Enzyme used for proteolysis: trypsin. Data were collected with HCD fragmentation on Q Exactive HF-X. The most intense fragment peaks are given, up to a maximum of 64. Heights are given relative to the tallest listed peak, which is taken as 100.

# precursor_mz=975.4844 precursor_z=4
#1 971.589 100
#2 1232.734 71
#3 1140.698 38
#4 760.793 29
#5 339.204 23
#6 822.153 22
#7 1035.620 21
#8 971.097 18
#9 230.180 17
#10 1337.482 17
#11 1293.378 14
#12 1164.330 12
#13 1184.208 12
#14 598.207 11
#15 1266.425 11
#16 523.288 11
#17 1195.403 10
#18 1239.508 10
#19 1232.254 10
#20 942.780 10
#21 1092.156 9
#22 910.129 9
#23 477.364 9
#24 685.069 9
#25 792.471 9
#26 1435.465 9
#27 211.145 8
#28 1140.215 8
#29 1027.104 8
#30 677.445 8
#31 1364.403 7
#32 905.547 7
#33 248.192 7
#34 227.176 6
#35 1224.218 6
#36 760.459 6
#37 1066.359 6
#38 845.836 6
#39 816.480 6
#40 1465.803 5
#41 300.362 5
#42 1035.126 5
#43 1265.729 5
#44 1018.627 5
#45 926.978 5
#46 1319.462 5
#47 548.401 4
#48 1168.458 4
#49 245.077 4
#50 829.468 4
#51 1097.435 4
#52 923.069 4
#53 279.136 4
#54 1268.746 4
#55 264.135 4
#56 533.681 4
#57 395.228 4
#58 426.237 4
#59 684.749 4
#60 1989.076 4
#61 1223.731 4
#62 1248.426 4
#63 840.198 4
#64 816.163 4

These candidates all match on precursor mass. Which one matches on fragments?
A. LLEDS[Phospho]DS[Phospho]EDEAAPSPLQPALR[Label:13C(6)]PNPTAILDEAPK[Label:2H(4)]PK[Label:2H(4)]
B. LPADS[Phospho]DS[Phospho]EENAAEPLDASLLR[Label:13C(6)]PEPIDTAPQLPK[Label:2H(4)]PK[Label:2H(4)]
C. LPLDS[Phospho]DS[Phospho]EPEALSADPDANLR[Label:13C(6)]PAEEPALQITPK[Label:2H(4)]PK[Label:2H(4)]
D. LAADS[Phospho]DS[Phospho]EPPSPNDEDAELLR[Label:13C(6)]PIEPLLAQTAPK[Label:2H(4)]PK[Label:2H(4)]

A, which is LLEDS[Phospho]DS[Phospho]EDEAAPSPLQPALR[Label:13C(6)]PNPTAILDEAPK[Label:2H(4)]PK[Label:2H(4)]. Matched b and y ions by option: 22 for A, 3 for B, 3 for C and 3 for D.

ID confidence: very strong
Peak assignments: 211.145 = internal PL | 227.176 = b2 | 230.180 = y2-H2O | 245.077 = internal ED | 248.192 = y2 | 339.204 = internal PLQ | 395.228 = internal PSPL | 426.237 = internal SPLQ | 477.364 = y4 | 523.288 = internal PSPLQ | 548.401 = y5 | 677.445 = y6 | 760.793 = y21 3+ | 792.471 = y7 | 822.153 = y23 3+ | 845.836 = y24 3+ | 905.547 = y8 | 923.069 = y17 2+ | 971.589 = y18 2+ | 1018.627 = y9 | 1027.104 = y19-NH3 2+ | 1035.620 = y19 2+ | 1066.359 = b9-H3PO4 | 1092.156 = y20 2+ | 1140.698 = y21 2+ | 1164.330 = b9 | 1184.208 = y22 2+ | 1195.403 = b10-H3PO4 | 1223.731 = y23-H2O 2+ | 1224.218 = y23-NH3 2+ | 1232.734 = y23 2+ | 1266.425 = b11-H3PO4 | 1293.378 = b10 | 1337.482 = b12-H3PO4 | 1364.403 = b11 | 1435.465 = b12